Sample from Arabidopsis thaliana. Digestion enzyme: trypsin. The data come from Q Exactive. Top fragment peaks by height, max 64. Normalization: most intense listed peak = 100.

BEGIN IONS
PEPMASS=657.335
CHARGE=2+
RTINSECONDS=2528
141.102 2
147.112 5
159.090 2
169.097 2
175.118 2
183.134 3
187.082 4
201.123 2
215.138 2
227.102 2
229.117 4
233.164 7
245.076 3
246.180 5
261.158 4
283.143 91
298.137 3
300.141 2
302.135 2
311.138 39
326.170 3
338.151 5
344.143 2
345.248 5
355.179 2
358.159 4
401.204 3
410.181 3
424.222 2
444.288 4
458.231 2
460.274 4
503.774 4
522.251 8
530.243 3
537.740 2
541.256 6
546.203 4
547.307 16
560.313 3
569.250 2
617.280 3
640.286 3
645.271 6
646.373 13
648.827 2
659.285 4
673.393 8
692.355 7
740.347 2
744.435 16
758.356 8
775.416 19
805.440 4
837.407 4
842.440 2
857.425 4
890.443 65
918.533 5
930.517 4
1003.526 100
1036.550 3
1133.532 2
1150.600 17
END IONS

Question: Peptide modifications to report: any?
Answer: Nope.

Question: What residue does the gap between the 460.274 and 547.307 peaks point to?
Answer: The gap comes to 87.033. The residue that fits is serine (S), residue mass 87.032.

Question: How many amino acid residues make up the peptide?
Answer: 11 residues.

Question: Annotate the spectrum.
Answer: 1003.526 y9, 283.143 a2, 890.443 y8, 311.138 b2, 775.416 y7, 1150.600 y10, 547.307 y5, 646.373 y6, 233.164 internal FL-CO, 345.248 y3, 147.112 y1, 246.180 y2, 460.274 y4, 229.117 internal LD, 358.159 internal LDE, 261.158 internal FL, 245.076 internal DE, 401.204 internal VSDV, 201.123 internal LD-CO, 344.143 internal DEV, 424.222 b3, 302.135 internal VSD

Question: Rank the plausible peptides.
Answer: YFLDEVSDVVK - 0.99

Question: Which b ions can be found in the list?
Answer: b2 and b3.

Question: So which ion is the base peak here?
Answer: The identity of the m/z 1003.526 peak is y9: the last 9 residues (LDEVSDVVK), charge 1+.